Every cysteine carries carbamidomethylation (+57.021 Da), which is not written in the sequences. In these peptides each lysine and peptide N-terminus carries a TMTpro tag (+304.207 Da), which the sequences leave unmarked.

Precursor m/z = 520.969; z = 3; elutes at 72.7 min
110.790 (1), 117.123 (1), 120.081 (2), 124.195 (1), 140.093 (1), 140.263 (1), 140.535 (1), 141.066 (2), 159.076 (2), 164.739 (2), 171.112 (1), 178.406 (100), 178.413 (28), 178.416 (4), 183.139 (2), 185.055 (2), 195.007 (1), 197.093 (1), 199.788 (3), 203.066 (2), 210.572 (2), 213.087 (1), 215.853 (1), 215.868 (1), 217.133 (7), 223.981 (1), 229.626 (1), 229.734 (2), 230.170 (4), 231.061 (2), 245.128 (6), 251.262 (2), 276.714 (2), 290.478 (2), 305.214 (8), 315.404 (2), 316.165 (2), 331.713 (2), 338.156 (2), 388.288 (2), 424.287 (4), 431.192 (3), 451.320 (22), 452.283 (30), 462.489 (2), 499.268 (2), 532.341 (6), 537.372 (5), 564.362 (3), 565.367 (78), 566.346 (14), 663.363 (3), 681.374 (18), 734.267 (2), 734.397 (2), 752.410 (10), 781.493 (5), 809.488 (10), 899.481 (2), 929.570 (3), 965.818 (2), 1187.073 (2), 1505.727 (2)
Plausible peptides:
1) FLPFADDK 0.99
Formula: C62[13C]14H115N11[15N]4O19
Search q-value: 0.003
Protein: X-ray repair cross-complementing protein 6 (XRCC6, P12956)
Protein positions: 436-443
Organism: Homo sapiens
Observed mass: 1559.885 Da
Peptide ends: one end was not made by the enzyme
Residues the ladder does not order: none
Identified fragments: [(120.081, "immonium F"), (203.066, "internal DD-CO"), (217.133, "internal PF-CO"), (231.061, "internal DD"), (245.128, "internal PF"), (305.214, "intact tag"), (316.165, "internal PFA"), (424.287, "a1"), (431.192, "internal PFAD"), (451.320, "y1"), (452.283, "b1"), (537.372, "a2"), (565.367, "b2"), (566.346, "y2"), (663.363, "y3-H2O"), (681.374, "y3"), (734.397, "y4-H2O"), (752.410, "y4"), (781.493, "a4"), (809.488, "b4"), (899.481, "y5")]

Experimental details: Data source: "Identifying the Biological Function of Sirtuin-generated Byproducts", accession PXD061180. The sample material stems from Homo sapiens. Sample conditions: strain: HCT116; material: cell lysate; extract: soluble fraction after 48-58 °C heat gradient; multiplexed treatments: water control, O-acetyl-ADP-ribose, ADP-ribose, nicotinamide, NAD, AMP (1 mM each). The proteins had been digested by trypsin. The instrument was Orbitrap Fusion Lumos, and the fragmentation method was HCD.